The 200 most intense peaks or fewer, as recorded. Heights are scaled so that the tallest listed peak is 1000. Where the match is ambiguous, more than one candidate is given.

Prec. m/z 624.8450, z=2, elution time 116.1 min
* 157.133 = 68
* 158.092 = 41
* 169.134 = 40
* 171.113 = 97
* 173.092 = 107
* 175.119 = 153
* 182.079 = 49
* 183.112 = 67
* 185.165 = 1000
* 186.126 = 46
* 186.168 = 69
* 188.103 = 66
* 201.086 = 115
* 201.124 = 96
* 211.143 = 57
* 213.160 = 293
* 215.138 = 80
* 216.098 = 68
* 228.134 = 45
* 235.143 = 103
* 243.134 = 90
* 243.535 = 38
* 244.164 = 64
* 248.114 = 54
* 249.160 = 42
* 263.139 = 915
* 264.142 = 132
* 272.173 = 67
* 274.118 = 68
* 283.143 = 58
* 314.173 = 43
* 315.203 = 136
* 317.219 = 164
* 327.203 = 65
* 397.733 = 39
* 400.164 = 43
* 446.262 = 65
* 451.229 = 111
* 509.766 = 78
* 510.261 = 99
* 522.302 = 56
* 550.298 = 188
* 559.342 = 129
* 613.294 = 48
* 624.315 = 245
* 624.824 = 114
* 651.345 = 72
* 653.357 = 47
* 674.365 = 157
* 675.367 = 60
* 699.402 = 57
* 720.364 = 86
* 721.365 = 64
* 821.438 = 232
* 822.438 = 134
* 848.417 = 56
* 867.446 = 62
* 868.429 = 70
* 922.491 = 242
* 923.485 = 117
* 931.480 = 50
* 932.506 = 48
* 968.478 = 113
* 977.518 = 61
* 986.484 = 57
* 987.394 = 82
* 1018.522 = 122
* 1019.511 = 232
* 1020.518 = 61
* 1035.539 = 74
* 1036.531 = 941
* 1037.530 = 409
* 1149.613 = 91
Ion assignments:
y3 +GLK 317.219
y4 +E 446.262
y5 +L 559.342
y6 +D 674.365
y7 +F 821.438
y8 +T 922.491
y9 +N 1036.531
y10 +I 1149.613
b2 +VI 213.160
b3 +N 327.203
y9-H2O 1018.522
y9-NH3 1019.511
y9-H2O++ 509.766
y9-NH3++ 510.261
a2 185.165
int. GL 171.113
int. NT-CO 188.103
int. LE-CO 215.138
int. NT 216.098
int. IN 228.134
int. LE 243.134
a2 isotope 186.168
y6 isotope 675.367
y7 isotope 822.438
y9-NH3 isotope 1020.518
y9 isotope 1037.530
Peptide: VINTFDLEGLK (very high)
PTMs: none
Elemental formula: C57H93N13O18
Matched intensity: 53%
Protein's organism: Aquifex aeolicus
Order not fixed by the main ion series: G9-K11

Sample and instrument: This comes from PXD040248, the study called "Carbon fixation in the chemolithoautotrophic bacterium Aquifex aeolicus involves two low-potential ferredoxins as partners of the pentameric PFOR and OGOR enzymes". Species sampled: Aquifex aeolicus. Conditions of this sample: strain: VF5; material: cells; medium: SME mineral medium with thiosulfate under H2/CO2; time: late exponential phase; extract: total protein extract (5% SDS), S-Trap digestion. The protease used was trypsin. Fragment spectra were generated by HCD and measured on Q Exactive.